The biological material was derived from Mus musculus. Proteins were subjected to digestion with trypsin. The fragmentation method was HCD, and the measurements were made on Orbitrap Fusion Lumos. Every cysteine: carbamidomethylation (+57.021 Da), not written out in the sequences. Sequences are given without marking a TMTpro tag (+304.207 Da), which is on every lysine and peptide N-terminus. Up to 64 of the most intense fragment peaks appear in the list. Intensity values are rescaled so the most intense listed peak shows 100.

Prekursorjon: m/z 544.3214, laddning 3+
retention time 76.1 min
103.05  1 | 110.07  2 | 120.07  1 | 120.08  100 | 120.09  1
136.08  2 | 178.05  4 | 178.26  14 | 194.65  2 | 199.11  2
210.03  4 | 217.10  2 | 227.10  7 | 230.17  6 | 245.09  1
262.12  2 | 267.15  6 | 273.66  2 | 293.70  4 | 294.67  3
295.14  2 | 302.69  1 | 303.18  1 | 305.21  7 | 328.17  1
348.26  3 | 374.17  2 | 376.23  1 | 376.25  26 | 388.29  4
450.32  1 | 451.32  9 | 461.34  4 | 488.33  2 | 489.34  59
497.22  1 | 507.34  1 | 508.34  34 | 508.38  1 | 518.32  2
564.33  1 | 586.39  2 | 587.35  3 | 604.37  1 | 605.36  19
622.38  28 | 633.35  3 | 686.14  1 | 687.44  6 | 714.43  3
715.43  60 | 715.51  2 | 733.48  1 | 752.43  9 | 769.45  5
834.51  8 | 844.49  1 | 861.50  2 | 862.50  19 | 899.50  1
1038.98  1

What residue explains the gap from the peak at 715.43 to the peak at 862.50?
Delta = 147.07; match: phenylalanine (F) (residue mass 147.07).

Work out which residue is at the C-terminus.
K, that is, lysine.

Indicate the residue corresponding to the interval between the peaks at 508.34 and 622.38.
Subtraction gives 114.04, which matches the residue mass of asparagine (N) (114.04).

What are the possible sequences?
ALPEFFNGK
Probability correct: 0.99
Other contenders: none found

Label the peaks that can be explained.
imm(F) = 120.08, PE-CO internal = 199.11, PE internal = 227.10, FN internal = 262.12, FF-CO internal = 267.15, FF internal = 295.14, y3-NH3++ = 303.18, cleaved tag = 305.21, a1 = 348.26, PEF internal = 374.17, b1 = 376.25, y1 = 451.32, a2 = 461.34, b2 = 489.34, y2 = 508.34, b3 = 586.39, y3-H2O = 604.37, y3-NH3 = 605.36, y3 = 622.38, a4 = 687.44, b4 = 715.43, y4-NH3 = 752.43, y4 = 769.45, a5 = 834.51, b5-H2O = 844.49, b5 = 862.50, y5-NH3 = 899.50

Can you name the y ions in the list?
y1, y2, y3 and y4.